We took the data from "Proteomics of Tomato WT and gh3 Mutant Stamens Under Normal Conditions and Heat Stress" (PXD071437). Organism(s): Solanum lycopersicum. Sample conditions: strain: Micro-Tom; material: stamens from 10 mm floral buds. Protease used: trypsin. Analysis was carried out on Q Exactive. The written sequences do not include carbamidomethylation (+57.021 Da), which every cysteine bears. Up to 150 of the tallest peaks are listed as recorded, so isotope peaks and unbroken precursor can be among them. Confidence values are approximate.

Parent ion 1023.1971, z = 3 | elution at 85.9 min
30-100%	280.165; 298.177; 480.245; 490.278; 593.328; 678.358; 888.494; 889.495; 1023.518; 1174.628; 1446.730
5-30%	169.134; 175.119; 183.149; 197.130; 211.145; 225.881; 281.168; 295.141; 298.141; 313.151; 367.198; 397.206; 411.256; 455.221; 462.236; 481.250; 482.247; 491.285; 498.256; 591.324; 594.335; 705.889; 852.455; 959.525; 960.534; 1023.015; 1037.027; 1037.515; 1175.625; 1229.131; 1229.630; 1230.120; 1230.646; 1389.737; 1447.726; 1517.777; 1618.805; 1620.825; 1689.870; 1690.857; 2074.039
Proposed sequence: [+42.0106]-ASPVTLPISSPQSAATAGSQSQAPISTPAFR
Estimated confidence: very high
Chemical formula: C133H215N37O46 | Calculated monoisotopic mass: 3066.5622 Da | Error: +2.4 ppm | Bonds covered: 17 of 30 | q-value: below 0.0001 | Source protein: PRA1 family protein (A0A3Q7GVG2) | Protein positions: 2-32 | Stretches of unproven order: A1-P3, P7-S10, P11-A14, S19-Q20, S21-Q22, P24-I25, P28-F30
Fragment matches:
- 175.119: y(1) +R
- 490.278: y(4) +PAF
- 591.324: y(5) +T
- 678.358: y(6) +S
- 888.494: y(8) +PI
- 959.525: y(9) +A
- 1174.628: y(11) +SQ
- 1389.737: y(13) +SQ
- 1446.730: y(14) +G
- 1517.777: y(15) +A
- 1618.805: y(16) +T
- 1689.870: y(17) +A
- 1037.027: y(21)++
- 1229.131: y(25)++
- 298.141: b(3) +[+42.0106]-ASP
- 397.206: b(4) +V
- 498.256: b(5) +T
- 480.245: b(5)-H2O
- 593.328: b(6)-H2O
- 169.134: internal-PV-CO
- 183.149: internal-LP-CO
- 197.130: internal-PV
- 211.145: internal-LP
- 280.165: internal-PVT-H2O
- 295.141: internal-SPQ-H2O
- 298.177: internal-PVT
- 313.151: internal-SPQ
- 281.168: internal-PVT-H2O iso1
- 481.250: b(5)-H2O iso1
- 491.285: y(4) iso1
- 594.335: b(6)-H2O iso1
- 889.495: y(8) iso1
- 960.534: y(9) iso1
- 1175.625: y(11) iso1
- 1229.630: y(25)++ iso1
- 1447.726: y(14) iso1